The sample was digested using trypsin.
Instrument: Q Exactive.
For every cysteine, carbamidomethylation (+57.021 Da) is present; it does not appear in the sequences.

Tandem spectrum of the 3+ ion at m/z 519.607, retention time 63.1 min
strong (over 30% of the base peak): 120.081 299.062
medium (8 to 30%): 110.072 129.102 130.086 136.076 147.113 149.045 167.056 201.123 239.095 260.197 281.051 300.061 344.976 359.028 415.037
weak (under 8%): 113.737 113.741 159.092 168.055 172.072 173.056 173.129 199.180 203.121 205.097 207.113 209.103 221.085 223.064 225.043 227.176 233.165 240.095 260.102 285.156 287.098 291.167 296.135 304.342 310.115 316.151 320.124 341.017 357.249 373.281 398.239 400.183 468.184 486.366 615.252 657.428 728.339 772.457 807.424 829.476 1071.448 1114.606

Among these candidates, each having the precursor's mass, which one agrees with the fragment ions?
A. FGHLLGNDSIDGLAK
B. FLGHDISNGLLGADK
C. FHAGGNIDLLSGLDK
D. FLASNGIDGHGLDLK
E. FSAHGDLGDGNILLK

Option E.

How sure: 0.99
Interpreted peaks: immonium H at 110.072, immonium F at 120.081, y_1-H2O at 129.102, y_1-NH3 at 130.086, y_1 at 147.113, a_2 at 207.113, y_2 at 260.197, int(GNI) at 285.156, int(DGN) at 287.098, int(SAH) at 296.135, int(HGD) at 310.115, y_3 at 373.281, int(GNIL) at 398.239, int(DGNI) at 400.183, y_4 at 486.366, b_6 at 615.252, y_6 at 657.428, b_7 at 728.339, y_7 at 772.457, y_8 at 829.476, b_11 at 1071.448, y_11 at 1114.606